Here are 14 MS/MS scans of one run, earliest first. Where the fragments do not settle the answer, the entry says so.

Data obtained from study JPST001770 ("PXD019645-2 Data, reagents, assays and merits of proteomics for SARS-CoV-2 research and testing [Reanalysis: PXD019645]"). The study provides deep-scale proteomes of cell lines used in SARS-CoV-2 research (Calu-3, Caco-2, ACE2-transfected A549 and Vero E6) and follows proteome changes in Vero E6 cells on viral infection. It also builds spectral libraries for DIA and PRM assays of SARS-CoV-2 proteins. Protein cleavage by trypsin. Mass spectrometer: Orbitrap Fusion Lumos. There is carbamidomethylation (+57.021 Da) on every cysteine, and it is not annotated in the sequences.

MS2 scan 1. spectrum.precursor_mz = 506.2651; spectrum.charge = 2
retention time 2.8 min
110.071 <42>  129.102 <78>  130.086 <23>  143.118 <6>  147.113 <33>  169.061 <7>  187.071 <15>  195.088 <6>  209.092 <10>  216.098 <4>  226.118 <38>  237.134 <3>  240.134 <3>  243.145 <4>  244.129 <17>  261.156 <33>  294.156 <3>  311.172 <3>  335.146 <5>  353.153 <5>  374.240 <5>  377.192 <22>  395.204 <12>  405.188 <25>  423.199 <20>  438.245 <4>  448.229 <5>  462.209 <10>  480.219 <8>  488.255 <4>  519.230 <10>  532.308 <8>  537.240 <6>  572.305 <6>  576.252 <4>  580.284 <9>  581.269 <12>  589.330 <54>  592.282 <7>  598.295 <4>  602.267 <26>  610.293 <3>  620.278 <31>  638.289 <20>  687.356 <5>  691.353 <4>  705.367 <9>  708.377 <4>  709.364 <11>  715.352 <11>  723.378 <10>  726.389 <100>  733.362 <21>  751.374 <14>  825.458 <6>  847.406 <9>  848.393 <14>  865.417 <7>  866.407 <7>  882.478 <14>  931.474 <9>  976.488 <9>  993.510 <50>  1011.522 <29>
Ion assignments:
- 147.113: y1 +K
- 261.156: y2 +N
- 374.240: y3 +L
- 532.308: y5 +GT
- 589.330: y6 +G
- 726.389: y7 +H
- 825.458: y8 +V
- 882.478: y9 +G
- 187.071: b2 +EG
- 423.199: b4 +VH
- 480.219: b5 +G
- 537.240: b6 +G
- 638.289: b7 +T
- 751.374: b8 +L
- 865.417: b9 +N
- 129.102: y1-H2O
- 130.086: y1-NH3
- 243.145: y2-H2O
- 244.129: y2-NH3
- 572.305: y6-NH3
- 708.377: y7-H2O
- 709.364: y7-NH3
- 169.061: b2-H2O
- 405.188: b4-H2O
- 462.209: b5-H2O
- 519.230: b6-H2O
- 620.278: b7-H2O
- 733.362: b8-H2O
- 847.406: b9-H2O
- 848.393: b9-NH3
- 395.204: a4
- 610.293: a7
- 723.378: a8
- 1011.522: precursor
- 195.088: internal-HG
- 216.098: internal-GGT
- 237.134: internal-VH
- 294.156: internal-GVH
- 110.071: immonium H
Sequences that fit: {"EGVHGGTLNK": "near certain, 99%"}
Chemical formula: C42H70N14O15
Precursor error: +1.1 ppm
Bond coverage: 9 of 9
Observed mass: 1010.516 Da

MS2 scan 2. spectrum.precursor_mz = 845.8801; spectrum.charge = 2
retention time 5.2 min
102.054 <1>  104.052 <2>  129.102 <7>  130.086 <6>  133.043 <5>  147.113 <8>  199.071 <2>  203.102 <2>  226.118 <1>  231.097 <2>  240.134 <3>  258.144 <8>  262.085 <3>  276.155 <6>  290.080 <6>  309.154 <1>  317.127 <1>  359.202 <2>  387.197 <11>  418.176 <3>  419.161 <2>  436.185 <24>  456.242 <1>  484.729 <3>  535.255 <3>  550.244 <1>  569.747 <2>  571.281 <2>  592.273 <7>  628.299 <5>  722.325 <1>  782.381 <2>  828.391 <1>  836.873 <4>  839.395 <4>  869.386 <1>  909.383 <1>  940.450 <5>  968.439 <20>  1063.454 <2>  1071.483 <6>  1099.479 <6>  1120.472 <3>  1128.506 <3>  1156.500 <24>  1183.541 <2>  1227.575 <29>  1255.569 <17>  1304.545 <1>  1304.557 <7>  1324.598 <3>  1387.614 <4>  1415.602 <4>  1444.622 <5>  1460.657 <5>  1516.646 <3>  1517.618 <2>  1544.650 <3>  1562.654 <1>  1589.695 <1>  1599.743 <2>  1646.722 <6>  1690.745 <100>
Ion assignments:
- 147.113: y1 +K
- 276.155: y2 +E
- 436.185: y3 +C
- 535.255: y4 +V
- 592.273: y5 +G
- 909.383: y8 +GEM
- 1063.454: y10 +PG
- 1120.472: y11 +G
- 1304.557: y13 +PS
- 1460.657: y14 +R
- 1589.695: y15 +E
- 231.097: b2 +TE
- 387.197: b3 +R
- 571.281: b5 +PS
- 628.299: b6 +G
- 782.381: b8 +PG
- 839.395: b9 +G
- 968.439: b10 +E
- 484.729: b10++
- 1099.479: b11 +M
- 550.244: b11++
- 1156.500: b12 +G
- 1255.569: b13 +V
- 1415.602: b14 +C
- 1544.650: b15 +E
- 129.102: y1-H2O
- 130.086: y1-NH3
- 258.144: y2-H2O
- 418.176: y3-H2O
- 419.161: y3-NH3
- 722.325: y14-NH3++
- 569.747: b12-H2O++
- 203.102: a2
- 359.202: a3
- 940.450: a10
- 1071.483: a11
- 1128.506: a12
- 1227.575: a13
- 1387.614: a14
- 1516.646: a15
- 836.873: precursor-H2O++
- 1690.745: precursor
- 262.085: internal-CE-CO
- 290.080: internal-CE
- 317.127: internal-GVC
- 102.054: immonium E
- 104.052: immonium M
- 133.043: immonium C(cam)
Sequences that fit: {"TERPSGPGGEMGVCEK": "near certain, 99%"}
Chemical formula: C67H111N21O26S2
Precursor error: +0.3 ppm
Bond coverage: 13 of 15
Observed mass: 1689.746 Da

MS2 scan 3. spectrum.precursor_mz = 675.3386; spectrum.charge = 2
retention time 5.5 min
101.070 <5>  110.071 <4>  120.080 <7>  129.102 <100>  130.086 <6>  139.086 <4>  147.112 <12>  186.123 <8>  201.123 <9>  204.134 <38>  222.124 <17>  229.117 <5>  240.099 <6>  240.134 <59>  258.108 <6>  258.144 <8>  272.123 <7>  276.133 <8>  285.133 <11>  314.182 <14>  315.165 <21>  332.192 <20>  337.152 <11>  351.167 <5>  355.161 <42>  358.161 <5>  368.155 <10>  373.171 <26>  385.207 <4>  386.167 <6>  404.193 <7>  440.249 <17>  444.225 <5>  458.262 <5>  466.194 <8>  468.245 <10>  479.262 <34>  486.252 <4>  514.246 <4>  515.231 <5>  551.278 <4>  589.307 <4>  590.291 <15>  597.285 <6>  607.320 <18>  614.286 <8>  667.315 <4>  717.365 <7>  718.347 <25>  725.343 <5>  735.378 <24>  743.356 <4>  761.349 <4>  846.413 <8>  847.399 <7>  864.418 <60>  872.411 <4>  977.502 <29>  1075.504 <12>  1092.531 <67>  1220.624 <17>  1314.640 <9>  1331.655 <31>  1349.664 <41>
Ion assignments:
- 147.112: y1 +K
- 204.134: y2 +G
- 332.192: y3 +Q
- 479.262: y4 +F
- 607.320: y5 +Q
- 735.378: y6 +Q
- 864.418: y7 +E
- 977.502: y8 +I
- 1092.531: y9 +D
- 1220.624: y10 +K
- 258.144: b2 +EK
- 373.171: b3 +D
- 486.252: b4 +I
- 743.356: b6 +EQ
- 129.102: y1-H2O
- 130.086: y1-NH3
- 186.123: y2-H2O
- 314.182: y3-H2O
- 315.165: y3-NH3
- 590.291: y5-NH3
- 718.347: y6-NH3
- 846.413: y7-H2O
- 847.399: y7-NH3
- 1075.504: y9-NH3
- 240.134: b2-H2O
- 355.161: b3-H2O
- 468.245: b4-H2O
- 597.285: b5-H2O
- 725.343: b6-H2O
- 458.262: a4
- 1349.664: precursor
- 201.123: internal-DI-CO
- 229.117: internal-DI
- 240.099: internal-EQ-H2O
- 258.108: internal-EQ
- 276.133: internal-QF
- 358.161: internal-DIE
- 368.155: internal-EQQ-H2O
- 386.167: internal-EQQ
- 404.193: internal-QQF
- 101.070: immonium Q
- 120.080: immonium F
Sequences that fit: {"EKDIEQQFQGK": "near certain, 99%"}
Chemical formula: C58H92N16O21
Precursor error: +0.3 ppm
Bond coverage: 10 of 10
Observed mass: 1348.663 Da

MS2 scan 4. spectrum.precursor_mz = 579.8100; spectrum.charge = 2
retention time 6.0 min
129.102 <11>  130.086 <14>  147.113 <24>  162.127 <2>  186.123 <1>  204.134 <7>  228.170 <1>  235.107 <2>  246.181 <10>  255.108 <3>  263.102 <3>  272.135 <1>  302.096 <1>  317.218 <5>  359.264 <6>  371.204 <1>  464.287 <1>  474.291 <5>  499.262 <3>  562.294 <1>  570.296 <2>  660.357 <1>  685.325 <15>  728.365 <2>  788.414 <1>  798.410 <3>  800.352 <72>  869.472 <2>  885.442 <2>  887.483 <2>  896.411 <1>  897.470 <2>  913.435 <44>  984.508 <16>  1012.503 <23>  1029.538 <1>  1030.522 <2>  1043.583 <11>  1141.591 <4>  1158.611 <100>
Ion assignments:
- 147.113: y1 +K
- 246.181: y2 +V
- 359.264: y3 +L
- 474.291: y4 +D
- 660.357: y6 +AD
- 788.414: y7 +Q
- 887.483: y8 +V
- 1043.583: y9 +R
- 272.135: b2 +DR
- 371.204: b3 +V
- 499.262: b4 +Q
- 570.296: b5 +A
- 685.325: b6 +D
- 800.352: b7 +D
- 913.435: b8 +L
- 1012.503: b9 +V
- 129.102: y1-H2O
- 130.086: y1-NH3
- 228.170: y2-H2O
- 869.472: y8-H2O
- 255.108: b2-NH3
- 896.411: b8-NH3
- 885.442: a8
- 984.508: a9
- 1158.611: precursor
- 302.096: internal-ADD
Sequences that fit: {"DRVQADDLVK": "near certain, 99%"}
Chemical formula: C48H83N15O18
Precursor error: +1.2 ppm
Bond coverage: 9 of 9
Observed mass: 1157.605 Da

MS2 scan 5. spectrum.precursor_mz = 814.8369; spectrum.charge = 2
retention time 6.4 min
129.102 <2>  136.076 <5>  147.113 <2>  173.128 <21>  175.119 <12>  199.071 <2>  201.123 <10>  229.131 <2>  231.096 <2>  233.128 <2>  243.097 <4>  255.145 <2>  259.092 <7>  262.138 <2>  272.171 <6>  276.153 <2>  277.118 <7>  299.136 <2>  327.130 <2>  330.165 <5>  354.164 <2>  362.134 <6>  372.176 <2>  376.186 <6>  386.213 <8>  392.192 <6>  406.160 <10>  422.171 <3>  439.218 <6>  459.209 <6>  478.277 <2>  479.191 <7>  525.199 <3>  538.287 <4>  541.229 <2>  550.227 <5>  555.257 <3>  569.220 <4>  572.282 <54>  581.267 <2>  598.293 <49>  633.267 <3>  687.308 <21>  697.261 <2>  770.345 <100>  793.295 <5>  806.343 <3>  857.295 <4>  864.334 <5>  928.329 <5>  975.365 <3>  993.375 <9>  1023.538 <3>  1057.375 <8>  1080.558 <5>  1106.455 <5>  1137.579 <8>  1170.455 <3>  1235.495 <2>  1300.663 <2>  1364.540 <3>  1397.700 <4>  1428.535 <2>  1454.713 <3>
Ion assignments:
- 147.113: y1 +K
- 262.138: y2 +D
- 422.171: y3 +C
- 479.191: y4 +G
- 550.227: y5 +A
- 697.261: y6 +M(ox)
- 857.295: y7 +C
- 928.329: y8 +A
- 1057.375: y9 +E
- 1170.455: y10 +I
- 1428.535: y12 +EE
- 201.123: b2 +TV
- 330.165: b3 +E
- 459.209: b4 +E
- 572.282: b5 +I
- 129.102: y1-H2O
- 633.267: y6-CH4SO
- 793.295: y7-CH4SO
- 864.334: y8-CH4SO
- 993.375: y9-CH4SO
- 1106.455: y10-CH4SO
- 1235.495: y11-CH4SO
- 1364.540: y12-CH4SO
- 173.128: a2
- 354.164: internal-EEI-H2O
- 372.176: internal-EEI
Sequences that fit: {"TVEEIEACM(ox)AGCDK": "near certain, 99%"}
Chemical formula: C63H105N17O27S3
Precursor error: +4.0 ppm
Bond coverage: 12 of 13
Observed mass: 1627.659 Da

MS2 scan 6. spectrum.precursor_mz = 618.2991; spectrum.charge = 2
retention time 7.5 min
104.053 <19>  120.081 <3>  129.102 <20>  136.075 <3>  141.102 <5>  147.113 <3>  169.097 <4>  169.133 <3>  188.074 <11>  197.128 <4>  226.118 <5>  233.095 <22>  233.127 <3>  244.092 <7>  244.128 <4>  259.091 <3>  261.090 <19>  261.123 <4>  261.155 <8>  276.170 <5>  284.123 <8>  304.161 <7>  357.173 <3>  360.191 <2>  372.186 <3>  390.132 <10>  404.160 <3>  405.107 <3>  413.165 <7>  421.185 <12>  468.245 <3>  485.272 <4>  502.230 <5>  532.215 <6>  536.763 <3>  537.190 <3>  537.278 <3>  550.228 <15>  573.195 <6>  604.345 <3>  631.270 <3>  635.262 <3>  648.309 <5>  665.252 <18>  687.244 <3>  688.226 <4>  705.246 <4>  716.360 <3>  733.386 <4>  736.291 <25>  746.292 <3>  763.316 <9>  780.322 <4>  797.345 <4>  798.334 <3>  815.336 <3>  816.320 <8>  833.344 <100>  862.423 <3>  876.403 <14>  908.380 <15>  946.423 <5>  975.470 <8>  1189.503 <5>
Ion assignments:
- 304.161: y2 +ER
- 635.262: y5 +TDD
- 763.316: y6 +Q
- 876.403: y7 +I
- 975.470: y8 +V
- 536.763: y9++ +P
- 261.123: b2 +YP
- 360.191: b3 +V
- 746.292: y6-NH3
- 233.127: a2
- 136.075: immonium Y
Sequences that fit: {"YPVIQTDDER": "very likely, 90%"}
Chemical formula: C53H82N14O20
Precursor error: +0.5 ppm
Bond coverage: 6 of 9
Observed mass: 1234.584 Da

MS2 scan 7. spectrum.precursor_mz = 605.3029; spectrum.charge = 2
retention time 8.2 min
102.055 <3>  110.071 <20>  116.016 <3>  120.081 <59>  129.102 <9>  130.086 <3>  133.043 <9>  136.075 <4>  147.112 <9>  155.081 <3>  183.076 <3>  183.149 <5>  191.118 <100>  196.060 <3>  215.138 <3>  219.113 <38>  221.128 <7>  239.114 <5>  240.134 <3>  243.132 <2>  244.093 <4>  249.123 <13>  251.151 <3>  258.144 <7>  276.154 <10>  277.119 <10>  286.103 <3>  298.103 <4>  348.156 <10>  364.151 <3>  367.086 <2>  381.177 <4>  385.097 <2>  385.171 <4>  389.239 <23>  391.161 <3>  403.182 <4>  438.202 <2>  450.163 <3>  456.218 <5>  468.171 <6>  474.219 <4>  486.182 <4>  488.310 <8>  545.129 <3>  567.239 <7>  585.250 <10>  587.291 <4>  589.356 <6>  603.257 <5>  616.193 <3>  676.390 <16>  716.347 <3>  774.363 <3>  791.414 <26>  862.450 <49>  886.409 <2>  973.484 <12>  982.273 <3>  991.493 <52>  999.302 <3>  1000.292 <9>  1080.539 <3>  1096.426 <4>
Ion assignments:
- 147.112: y1 +K
- 276.154: y2 +E
- 389.239: y3 +I
- 488.310: y4 +V
- 589.356: y5 +T
- 676.390: y6 +S
- 791.414: y7 +D
- 862.450: y8 +A
- 991.493: y9 +E
- 219.113: b2 +AF
- 348.156: b3 +E
- 129.102: y1-H2O
- 130.086: y1-NH3
- 258.144: y2-H2O
- 973.484: y9-H2O
- 191.118: a2
- 215.138: internal-IE-CO
- 243.132: internal-IE
- 249.123: internal-FE-CO
- 277.119: internal-FE
- 403.182: internal-DSTV
- 102.055: immonium E
- 120.081: immonium F
Sequences that fit: {"AFEADSTVIEK": "near certain, 99%"}
Chemical formula: C53H84N12O20
Precursor error: -1.0 ppm
Bond coverage: 9 of 10
Observed mass: 1208.591 Da

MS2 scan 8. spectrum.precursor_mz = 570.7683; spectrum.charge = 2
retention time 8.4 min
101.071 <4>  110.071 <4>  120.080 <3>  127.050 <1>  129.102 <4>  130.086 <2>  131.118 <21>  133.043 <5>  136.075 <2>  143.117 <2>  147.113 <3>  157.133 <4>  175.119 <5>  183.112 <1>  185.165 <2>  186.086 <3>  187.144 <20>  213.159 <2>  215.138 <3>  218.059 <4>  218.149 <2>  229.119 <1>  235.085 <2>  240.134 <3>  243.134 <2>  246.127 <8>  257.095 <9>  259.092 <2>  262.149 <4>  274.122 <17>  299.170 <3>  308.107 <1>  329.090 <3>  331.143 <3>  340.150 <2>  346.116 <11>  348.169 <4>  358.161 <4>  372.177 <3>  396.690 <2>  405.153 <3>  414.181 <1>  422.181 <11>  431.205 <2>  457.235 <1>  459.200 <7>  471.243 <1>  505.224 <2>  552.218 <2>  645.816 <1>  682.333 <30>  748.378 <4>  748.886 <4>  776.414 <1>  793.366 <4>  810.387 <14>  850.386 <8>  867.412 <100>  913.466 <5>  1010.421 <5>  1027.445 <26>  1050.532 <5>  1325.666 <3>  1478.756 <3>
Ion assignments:
- 175.119: y1 +R
- 262.149: y2 +S
- 422.181: y3 +C
- 682.333: y5 +IF
- 810.387: y6 +Q
- 867.412: y7 +G
- 1027.445: y8 +C
- 274.122: b2 +LC
- 331.143: b3 +G
- 459.200: b4 +Q
- 405.153: y3-NH3
- 552.218: y4-NH3
- 793.366: y6-NH3
- 396.690: y6-H2O++
- 850.386: y7-NH3
- 1010.421: y8-NH3
- 505.224: y8-H2O++
- 246.127: a2
- 431.205: a4
- 186.086: internal-GQ
- 218.059: internal-CG
- 299.170: internal-GQI
- 308.107: internal-FC
- 346.116: internal-CGQ
- 101.071: immonium Q
- 120.080: immonium F
- 133.043: immonium C(cam)
Sequences that fit: {"LCGQIFCSR": "near certain, 99%"}
Chemical formula: C47H77N15O14S2
Precursor error: +0.4 ppm
Bond coverage: 7 of 8
Observed mass: 1139.522 Da

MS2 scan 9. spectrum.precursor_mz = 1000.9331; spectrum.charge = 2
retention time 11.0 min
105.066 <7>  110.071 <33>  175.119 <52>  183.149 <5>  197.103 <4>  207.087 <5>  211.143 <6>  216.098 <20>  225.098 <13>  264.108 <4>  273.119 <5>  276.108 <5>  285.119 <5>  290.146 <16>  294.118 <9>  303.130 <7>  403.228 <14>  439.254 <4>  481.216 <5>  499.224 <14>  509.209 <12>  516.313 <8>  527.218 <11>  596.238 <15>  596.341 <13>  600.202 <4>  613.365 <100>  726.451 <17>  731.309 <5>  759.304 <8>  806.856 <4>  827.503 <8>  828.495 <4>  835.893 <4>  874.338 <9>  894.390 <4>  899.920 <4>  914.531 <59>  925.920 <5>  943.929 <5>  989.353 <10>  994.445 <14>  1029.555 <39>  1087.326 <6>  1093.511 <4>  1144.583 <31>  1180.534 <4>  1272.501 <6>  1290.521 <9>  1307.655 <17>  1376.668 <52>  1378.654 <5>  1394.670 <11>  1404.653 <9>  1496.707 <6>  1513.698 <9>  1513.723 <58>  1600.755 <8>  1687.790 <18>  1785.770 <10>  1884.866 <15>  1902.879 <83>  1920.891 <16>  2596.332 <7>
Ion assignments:
- 175.119: y1 +R
- 290.146: y2 +D
- 403.228: y3 +L
- 994.445: y10
- 1093.511: y11 +V
- 1180.534: y12 +S
- 273.119: y2-NH3
Sequences that fit: {"LGGGMGSM(ox)NSVTGGMGMGLDR": "likely, 80%", "LGGGM(ox)GSMNSVTGGMGMGLDR": "long shot, 10%"}
Positional isomers that this scan does not fully resolve.
Observed mass: 1999.852 Da

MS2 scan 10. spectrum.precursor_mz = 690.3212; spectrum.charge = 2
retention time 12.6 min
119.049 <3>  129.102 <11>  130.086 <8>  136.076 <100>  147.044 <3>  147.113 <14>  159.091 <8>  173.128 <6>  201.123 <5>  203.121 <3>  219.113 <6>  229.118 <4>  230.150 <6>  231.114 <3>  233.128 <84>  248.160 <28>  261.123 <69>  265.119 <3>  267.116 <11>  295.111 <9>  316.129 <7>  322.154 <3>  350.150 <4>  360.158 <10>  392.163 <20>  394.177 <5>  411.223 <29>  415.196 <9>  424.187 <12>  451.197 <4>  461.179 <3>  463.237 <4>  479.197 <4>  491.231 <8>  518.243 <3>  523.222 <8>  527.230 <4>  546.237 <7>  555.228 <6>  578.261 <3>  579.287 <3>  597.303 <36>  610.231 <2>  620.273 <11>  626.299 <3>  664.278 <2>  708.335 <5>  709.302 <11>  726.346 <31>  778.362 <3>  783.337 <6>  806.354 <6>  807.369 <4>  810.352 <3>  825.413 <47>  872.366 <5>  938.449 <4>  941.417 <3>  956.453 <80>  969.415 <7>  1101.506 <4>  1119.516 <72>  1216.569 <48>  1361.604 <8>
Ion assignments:
- 147.113: y1 +K
- 248.160: y2 +T
- 411.223: y3 +Y
- 597.303: y4 +W
- 726.346: y5 +E
- 825.413: y6 +V
- 956.453: y7 +M
- 1119.516: y8 +Y
- 1216.569: y9 +P
- 261.123: b2 +YP
- 424.187: b3 +Y
- 555.228: b4 +M
- 783.337: b6 +VE
- 969.415: b7 +W
- 129.102: y1-H2O
- 130.086: y1-NH3
- 230.150: y2-H2O
- 579.287: y4-H2O
- 708.335: y5-H2O
- 938.449: y7-H2O
- 1101.506: y8-H2O
- 233.128: a2
- 527.230: a4
- 941.417: a7
- 201.123: internal-VE-CO
- 203.121: internal-MV-CO
- 229.118: internal-VE
- 231.114: internal-MV
- 265.119: internal-YT
- 267.116: internal-YM-CO
- 295.111: internal-YM
- 316.129: internal-EW
- 322.154: internal-WY-CO
- 350.150: internal-WY
- 360.158: internal-MVE
- 392.163: internal-PYM
- 394.177: internal-YMV
- 415.196: internal-VEW
- 451.197: internal-WYT
- 491.231: internal-PYMV
- 523.222: internal-YMVE
- 546.237: internal-MVEW
- 578.261: internal-VEWY
- 620.273: internal-PYMVE
- 806.354: internal-PYMVEW
- 136.076: immonium Y
- 159.091: immonium W
Sequences that fit: {"YPYMVEWYTK": "near certain, 99%"}
Chemical formula: C68H90N12O17S
Precursor error: +0.8 ppm
Bond coverage: 9 of 9
Observed mass: 1378.628 Da

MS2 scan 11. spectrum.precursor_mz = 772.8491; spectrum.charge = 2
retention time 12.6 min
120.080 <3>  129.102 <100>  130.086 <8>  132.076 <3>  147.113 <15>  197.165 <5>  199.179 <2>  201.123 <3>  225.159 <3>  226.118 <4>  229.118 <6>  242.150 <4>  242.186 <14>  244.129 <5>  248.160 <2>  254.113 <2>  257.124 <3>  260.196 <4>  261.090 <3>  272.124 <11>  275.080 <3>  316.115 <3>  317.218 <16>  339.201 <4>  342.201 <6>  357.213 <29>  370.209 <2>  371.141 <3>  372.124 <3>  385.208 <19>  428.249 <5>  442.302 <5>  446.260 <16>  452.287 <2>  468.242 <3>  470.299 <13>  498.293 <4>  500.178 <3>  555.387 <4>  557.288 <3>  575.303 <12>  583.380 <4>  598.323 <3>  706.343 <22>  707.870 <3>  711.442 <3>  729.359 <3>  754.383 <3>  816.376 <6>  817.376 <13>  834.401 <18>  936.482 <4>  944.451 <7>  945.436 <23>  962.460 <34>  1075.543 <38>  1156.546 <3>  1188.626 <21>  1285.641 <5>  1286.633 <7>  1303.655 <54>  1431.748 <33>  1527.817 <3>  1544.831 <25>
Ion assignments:
- 147.113: y1 +K
- 248.160: y2 +T
- 754.383: y6
- 275.080: b2 +NC
- 129.102: y1-H2O
- 130.086: y1-NH3
- 936.482: y8-CH4SO
- 120.080: immonium F
Sequences that fit: {"NCNGVVM(ox)MFDITK": "very likely, 85%"}
Chemical formula: C64H105N17O21S3
Precursor error: +0.2 ppm
Bond coverage: 4 of 12
Observed mass: 1543.684 Da
Probably mixed in: IKDLLQQMEEGLK/2 at m/z 772.92, with b2 242.186, y2 260.196, y3 317.218, b3 357.213, y4 446.260, b4 470.299, y5 575.303, b5 583.380, y6 706.343, b6 711.442, y7 834.401, y8 962.460, y9 1075.543, y10 1188.626, b11 1285.641, y11 1303.655, y12 1431.748

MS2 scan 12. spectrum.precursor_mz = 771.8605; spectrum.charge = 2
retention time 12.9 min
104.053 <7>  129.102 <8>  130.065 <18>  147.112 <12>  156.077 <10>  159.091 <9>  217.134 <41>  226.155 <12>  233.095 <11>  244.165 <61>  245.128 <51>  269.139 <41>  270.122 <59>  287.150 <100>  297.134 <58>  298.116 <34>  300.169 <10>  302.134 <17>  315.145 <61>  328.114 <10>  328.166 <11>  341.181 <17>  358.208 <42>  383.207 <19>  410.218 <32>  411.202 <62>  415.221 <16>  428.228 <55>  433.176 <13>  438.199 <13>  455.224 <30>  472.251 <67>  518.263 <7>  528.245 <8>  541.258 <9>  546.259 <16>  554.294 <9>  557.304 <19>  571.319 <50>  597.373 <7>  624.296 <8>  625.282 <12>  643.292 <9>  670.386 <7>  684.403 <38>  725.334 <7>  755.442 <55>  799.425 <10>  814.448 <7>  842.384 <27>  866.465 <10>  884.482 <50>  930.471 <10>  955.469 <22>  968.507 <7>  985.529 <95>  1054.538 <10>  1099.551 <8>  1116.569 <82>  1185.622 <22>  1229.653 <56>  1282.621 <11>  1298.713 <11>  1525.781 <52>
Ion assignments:
- 557.304: y5
- 670.386: y6 +I
- 799.425: y7 +E
- 930.471: y8 +M
- 104.053: immonium M
Sequences that fit: {"DVPDDAMEIPIGDR": "very likely, 90%"}
Chemical formula: C64H103N17O25S
Precursor error: +2.1 ppm
Bond coverage: 4 of 13
Observed mass: 1541.706 Da

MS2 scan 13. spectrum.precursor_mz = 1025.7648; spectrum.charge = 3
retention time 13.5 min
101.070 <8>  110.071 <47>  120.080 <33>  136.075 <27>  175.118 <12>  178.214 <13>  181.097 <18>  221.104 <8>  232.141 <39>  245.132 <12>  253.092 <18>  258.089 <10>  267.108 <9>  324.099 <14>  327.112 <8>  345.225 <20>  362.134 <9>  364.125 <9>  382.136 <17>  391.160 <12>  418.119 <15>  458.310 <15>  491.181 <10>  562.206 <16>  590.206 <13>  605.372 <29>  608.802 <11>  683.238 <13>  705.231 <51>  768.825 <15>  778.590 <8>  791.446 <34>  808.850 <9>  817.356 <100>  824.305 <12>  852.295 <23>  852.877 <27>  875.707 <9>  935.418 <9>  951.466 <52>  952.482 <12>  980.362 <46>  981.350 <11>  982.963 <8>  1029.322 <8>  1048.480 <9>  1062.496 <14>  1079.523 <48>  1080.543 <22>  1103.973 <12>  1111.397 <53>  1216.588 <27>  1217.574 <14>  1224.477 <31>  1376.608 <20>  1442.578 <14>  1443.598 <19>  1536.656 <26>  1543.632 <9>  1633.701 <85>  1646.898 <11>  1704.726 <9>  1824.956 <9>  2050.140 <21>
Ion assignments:
- 175.118: y1 +R
- 232.141: y2 +G
- 345.225: y3 +I
- 458.310: y4 +I
- 605.372: y5 +F
- 791.446: y7 +GE
- 951.466: y8 +C
- 1079.523: y9 +Q
- 1216.588: y10 +H
- 608.802: y10++
- 1376.608: y11 +C
- 1536.656: y12 +C
- 768.825: y12++
- 1633.701: y13 +P
- 817.356: y13++
- 1704.726: y14 +A
- 852.877: y14++
- 982.963: y16++ +LF
- 1048.480: y17++ +M
- 324.099: b2 +YC
- 590.206: b4 +EH
- 705.231: b5 +D
- 852.295: b6 +F
- 980.362: b7 +Q
- 1111.397: b8 +M
- 1224.477: b9 +L
- 1442.578: b11 +FA
- 1062.496: y9-NH3
- 808.850: y13-NH3++
- 1103.973: y18-NH3++
- 562.206: a4
- 824.305: a6
- 245.132: internal-ML
- 253.092: internal-HD
- 258.089: internal-PC
- 267.108: internal-EH
- 364.125: internal-EHD-H2O
- 382.136: internal-EHD
- 391.160: internal-DFQ
- 418.119: internal-PCC
- 683.238: internal-PCCHQ
- 101.070: immonium Q
- 110.071: immonium H
- 120.080: immonium F
- 136.075: immonium Y
Sequences that fit: {"YCEHDFQMLFAPCCHQCGEFIIGR": "near certain, 99%"}
Chemical formula: C133H191N37O38S5
Precursor error: -0.9 ppm
Bond coverage: 20 of 23
Observed mass: 3074.273 Da

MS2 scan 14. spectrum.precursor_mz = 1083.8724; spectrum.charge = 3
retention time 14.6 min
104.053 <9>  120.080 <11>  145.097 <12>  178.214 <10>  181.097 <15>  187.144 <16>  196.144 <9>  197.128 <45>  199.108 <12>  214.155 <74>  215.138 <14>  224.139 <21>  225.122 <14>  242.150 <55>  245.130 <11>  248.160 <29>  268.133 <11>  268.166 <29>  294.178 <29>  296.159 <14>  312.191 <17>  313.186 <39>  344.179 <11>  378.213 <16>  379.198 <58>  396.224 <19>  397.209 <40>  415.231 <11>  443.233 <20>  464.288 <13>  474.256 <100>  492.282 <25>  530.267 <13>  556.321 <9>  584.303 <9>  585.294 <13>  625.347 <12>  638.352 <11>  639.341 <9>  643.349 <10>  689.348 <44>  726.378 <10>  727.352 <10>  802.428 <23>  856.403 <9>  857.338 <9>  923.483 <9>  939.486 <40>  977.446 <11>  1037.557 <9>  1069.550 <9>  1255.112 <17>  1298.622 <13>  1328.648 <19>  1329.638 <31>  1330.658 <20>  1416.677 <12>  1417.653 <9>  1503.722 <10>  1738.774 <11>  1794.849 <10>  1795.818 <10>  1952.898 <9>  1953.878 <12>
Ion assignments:
- 248.160: y2 +TK
- 474.256: y4 +PE
- 689.348: y6 +SQ
- 802.428: y7 +L
- 939.486: y8 +H
- 1328.648: y11 +PYE
- 242.150: b2 +QL
- 313.186: b3 +A
- 584.303: y5-H2O
- 585.294: y5-NH3
- 224.139: b2-H2O
- 225.122: b2-NH3
- 296.159: b3-NH3
- 396.224: b4-H2O
- 397.209: b4-NH3
- 638.352: b6-H2O
- 639.341: b6-NH3
- 923.483: b9-H2O
- 1037.557: b10-NH3
- 214.155: a2
- 181.097: internal-PT-H2O
- 187.144: internal-TL-CO
- 197.128: internal-TL-H2O
- 199.108: internal-PT
- 215.138: internal-TL
- 245.130: internal-IM
- 312.191: internal-PTI
- 344.179: internal-TLE
- 443.233: internal-PTIM
- 643.349: internal-PTIMLS
- 104.053: immonium M
- 120.080: immonium F
Sequences that fit: {"QLATLESPTIMLSAGSFSSPYEHLSQPETK": "very likely, 90%"}
Chemical formula: C143H225N35O49S
Precursor error: +1.3 ppm
Bond coverage: 8 of 29
Observed mass: 3248.595 Da